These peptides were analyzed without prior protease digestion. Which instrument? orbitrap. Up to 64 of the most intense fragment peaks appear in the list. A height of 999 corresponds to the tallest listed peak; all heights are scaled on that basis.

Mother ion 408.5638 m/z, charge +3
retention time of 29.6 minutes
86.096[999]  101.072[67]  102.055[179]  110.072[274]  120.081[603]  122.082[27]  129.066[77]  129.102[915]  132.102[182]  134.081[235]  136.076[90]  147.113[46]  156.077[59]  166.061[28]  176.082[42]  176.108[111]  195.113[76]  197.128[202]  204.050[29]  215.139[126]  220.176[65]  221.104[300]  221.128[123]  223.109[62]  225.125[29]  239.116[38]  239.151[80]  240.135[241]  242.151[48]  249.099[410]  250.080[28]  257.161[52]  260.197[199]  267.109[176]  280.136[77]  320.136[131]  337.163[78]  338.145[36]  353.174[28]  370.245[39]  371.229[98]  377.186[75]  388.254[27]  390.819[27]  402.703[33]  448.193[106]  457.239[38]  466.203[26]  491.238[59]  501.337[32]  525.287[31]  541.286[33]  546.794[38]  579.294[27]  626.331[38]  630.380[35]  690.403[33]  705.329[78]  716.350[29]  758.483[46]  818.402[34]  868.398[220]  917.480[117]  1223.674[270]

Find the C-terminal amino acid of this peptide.
Residue: leucine or isoleucine (L/I).

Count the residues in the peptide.
10 residues long.

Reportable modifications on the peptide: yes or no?
Nope.

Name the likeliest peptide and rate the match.
EHAQKELQKL, probability 99%

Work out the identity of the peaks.
132.102 -> y1 | 260.197 -> y2 | 388.254 -> y3 | 501.337 -> y4 | 630.380 -> y5 | 758.483 -> y6 | 267.109 -> b2 | 338.145 -> b3 | 466.203 -> b4 | 546.794 -> b9^2 | 370.245 -> y3-18 | 371.229 -> y3-17 | 249.099 -> b2-18 | 320.136 -> b3-18 | 448.193 -> b4-18 | 705.329 -> b6-18 | 353.174 -> b6-18^2 | 102.055 -> a1 | 239.116 -> a2 | 1223.674 -> parent | 337.163 -> HAQ internal | 457.239 -> AQKE internal | 86.096 -> Imm-L/I | 101.072 -> Imm-Q | 110.072 -> Imm-H

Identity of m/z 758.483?
m/z 758.483 is due to y6, that is, the last 6 residues (KELQKL), charge 1+.

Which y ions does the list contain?
y1, y2, y3, y4, y5 and y6.

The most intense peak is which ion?
The peak at m/z 86.096 belongs to Imm-L/I, i.e. the immonium ion of leucine or isoleucine.